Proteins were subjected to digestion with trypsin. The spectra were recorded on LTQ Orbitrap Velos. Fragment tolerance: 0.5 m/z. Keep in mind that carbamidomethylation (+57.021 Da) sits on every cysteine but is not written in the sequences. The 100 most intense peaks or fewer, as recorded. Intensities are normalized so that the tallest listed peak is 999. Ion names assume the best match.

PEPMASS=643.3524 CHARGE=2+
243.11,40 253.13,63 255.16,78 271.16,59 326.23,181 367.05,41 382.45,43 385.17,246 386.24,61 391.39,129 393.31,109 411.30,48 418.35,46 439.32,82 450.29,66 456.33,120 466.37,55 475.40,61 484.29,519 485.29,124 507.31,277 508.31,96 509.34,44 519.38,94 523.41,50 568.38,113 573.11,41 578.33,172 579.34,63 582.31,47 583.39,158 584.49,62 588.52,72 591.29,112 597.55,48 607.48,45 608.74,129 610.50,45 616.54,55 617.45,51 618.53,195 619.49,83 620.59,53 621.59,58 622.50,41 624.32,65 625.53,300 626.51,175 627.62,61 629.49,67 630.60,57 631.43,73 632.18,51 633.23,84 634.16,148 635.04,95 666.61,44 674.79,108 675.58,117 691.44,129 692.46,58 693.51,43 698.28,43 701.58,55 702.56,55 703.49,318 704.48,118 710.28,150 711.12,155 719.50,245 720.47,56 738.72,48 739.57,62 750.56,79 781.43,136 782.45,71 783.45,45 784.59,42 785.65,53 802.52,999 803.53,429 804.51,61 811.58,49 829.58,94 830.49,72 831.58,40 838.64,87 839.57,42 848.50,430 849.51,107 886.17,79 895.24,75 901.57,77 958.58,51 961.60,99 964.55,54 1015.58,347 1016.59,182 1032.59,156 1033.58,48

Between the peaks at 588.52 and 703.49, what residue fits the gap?
Spacing 114.97 -> aspartate (D), residue mass 115.03.

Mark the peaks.
y4 = 475.40; y5 = 588.52; y6 = 703.49; y7 = 802.52; y8 = 901.57; y9 = 958.58; y10 = 1015.58; b2 = 271.16; b4 = 385.17; b5 = 484.29; b6 = 583.39; b7 = 698.28; b8 = 811.58; b2-H2O = 253.13; b5-H2O = 466.37; a5 = 456.33; b4 iso1 = 386.24; b5 iso1 = 485.29; b6 iso1 = 584.49; y6 iso1 = 704.48; y7 iso1 = 803.53; y10 iso1 = 1016.59

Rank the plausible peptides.
[Acetyl]-VEGGVVDLNTLK (good)